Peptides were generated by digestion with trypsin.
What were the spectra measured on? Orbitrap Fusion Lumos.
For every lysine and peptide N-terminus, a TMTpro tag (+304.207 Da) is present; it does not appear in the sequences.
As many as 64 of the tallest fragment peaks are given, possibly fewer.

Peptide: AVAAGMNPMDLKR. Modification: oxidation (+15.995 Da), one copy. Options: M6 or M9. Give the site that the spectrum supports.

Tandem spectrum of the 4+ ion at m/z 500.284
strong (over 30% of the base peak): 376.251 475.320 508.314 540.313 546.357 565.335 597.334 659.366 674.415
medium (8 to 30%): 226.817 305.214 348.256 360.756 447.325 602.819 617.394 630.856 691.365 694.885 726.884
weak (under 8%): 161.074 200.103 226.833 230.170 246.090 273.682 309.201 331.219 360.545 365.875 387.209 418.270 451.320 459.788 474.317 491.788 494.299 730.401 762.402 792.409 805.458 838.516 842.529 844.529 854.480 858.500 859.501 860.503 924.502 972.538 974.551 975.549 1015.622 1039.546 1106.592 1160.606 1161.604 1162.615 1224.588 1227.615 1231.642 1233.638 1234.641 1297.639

site: M9 | peptide: AVAAGMNPM(ox)DLKR. What is seen for y6+++ at 360.545, y6++ at 540.313 and y7++ at 597.334 fits M9 and does not fit M6.

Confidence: almost certain
Peak annotations: 200.103 (internal AAG); 246.090 (internal MN); 305.214 (cleaved tag); 348.256 (a1); 360.545 (y6+++); 360.756 (y3++); 376.251 (b1); 418.270 (y4++); 447.325 (a2); 459.788 (y5-CH4SO++); 475.320 (b2); 491.788 (y5++); 508.314 (y6-CH4SO++); 540.313 (y6++); 546.357 (b3); 565.335 (y7-CH4SO++); 597.334 (y7++); 617.394 (b4); 659.366 (y9-CH4SO++); 674.415 (b5); 691.365 (y9++); 694.885 (y10-CH4SO++); 726.884 (y10++); 730.401 (y11-CH4SO++); 762.402 (y11++); 805.458 (b6); 1015.622 (y6-CH4SO)